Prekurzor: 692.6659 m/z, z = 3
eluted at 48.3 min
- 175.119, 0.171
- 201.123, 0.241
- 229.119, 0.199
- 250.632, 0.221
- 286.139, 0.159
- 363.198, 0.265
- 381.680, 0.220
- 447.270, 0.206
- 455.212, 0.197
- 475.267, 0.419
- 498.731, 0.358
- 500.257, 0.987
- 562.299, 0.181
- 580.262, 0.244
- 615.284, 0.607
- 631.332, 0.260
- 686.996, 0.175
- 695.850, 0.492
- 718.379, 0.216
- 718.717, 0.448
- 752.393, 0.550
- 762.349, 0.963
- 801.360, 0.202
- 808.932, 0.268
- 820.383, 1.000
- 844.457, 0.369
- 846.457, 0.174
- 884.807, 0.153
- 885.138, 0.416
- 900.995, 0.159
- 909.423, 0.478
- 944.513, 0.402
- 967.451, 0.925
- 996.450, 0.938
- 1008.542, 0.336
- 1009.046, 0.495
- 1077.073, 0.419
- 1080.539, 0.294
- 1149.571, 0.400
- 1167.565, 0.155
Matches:
- [-17.0265]-QILHSEEFLSFFDHSTR 99%
Modifications: cyclisation to pyroglutamate on the N-terminus | Elemental formula: C95H134N24O29 | Theoretical neutral mass: 2074.9749 Da | Share of listed intensity explained: 64% | Source protein: Cytoplasmic dynein 1 intermediate chain 2 (DYNC1I2, Q13409) | Location: 215-231 | Organism: Homo sapiens | Observed mass: 2074.976 Da
Explained peaks:
* 175.12 = y1+
* 363.20 = y3+
* 500.26 = y4+
* 250.63 = y4++
* 615.28 = y5+
* 762.35 = y6+
* 381.68 = y6++
* 909.42 = y7+
* 455.21 = y7++
* 996.45 = y8+
* 498.73 = y8++
* 801.36 = y13++
* 580.26 = y14+++
* 475.27 = b4+
* 562.30 = b5+
* 820.38 = b7+
* 967.45 = b8+
* 1080.54 = b9+
* 1167.57 = b10+
* 1149.57 = b10-H2O+
* 447.27 = a4+
* 687.00 = precursor-NH3+++
* 201.12 = int LS

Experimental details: Organism(s): Homo sapiens. Recorded for this sample: run type: fraction series; strain: Hep3B; material: cells; health: hepatocellular carcinoma; method: Q Exactive, data-dependent LC-MS/MS; fraction: fraction 14. Dissociation method: HCD.